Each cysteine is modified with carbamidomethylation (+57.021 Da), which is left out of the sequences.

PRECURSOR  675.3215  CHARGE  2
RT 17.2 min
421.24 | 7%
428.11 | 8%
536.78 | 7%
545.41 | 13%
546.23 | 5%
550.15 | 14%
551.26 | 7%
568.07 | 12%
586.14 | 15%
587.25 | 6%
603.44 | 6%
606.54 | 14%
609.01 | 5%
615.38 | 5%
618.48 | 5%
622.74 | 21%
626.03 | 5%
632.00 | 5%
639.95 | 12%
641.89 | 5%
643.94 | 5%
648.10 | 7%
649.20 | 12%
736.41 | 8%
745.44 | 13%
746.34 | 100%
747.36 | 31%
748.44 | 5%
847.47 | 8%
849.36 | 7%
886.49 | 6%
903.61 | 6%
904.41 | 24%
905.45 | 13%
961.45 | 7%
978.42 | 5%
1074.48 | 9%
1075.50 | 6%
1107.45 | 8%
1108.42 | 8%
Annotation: 421.24 y_3+, 550.15 y_4+, 649.20 y_5+, 746.34 y_6+, 847.47 y_7+, 904.41 y_8+, 603.44 y_11++, 886.49 y_8-H2O+, 622.74 y_12-H2O++, 428.11 b_5-H2O+, 586.14 b_7-H2O+, 587.25 b_7-H2O+ 13C, 747.36 y_6+ 13C, 905.45 y_8+ 13C
Best candidate: SGDGEGTPVEHVR(+10)
Certainty: firm
Modified residues: a heavy SILAC label on R13
Bond coverage: 7 of 12
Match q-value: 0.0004
From protein: Cytoplasmic FMR1-interacting protein 1 (CYFIP1, Q7L576)
Residues: 1228-1240
Protein's organism: Homo sapiens
Precursor neutral mass: 1348.628 Da

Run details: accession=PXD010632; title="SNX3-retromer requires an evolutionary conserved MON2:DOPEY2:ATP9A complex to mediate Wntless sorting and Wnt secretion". Taxonomy: Homo sapiens. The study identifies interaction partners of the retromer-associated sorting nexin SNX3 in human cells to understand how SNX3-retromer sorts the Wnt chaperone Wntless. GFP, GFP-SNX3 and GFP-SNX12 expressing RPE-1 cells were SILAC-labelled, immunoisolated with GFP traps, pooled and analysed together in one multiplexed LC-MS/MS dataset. Sample conditions: strain: RPE-1; material: cell lysate; extract: GFP nanotrap immunoprecipitation; silac channels: GFP (light), GFP-SNX3 (medium), GFP-SNX12 (heavy). enzyme=trypsin. Instrument: LTQ Orbitrap Velos, CID. Fragments were measured at unit resolution, so match them within 0.5 m/z.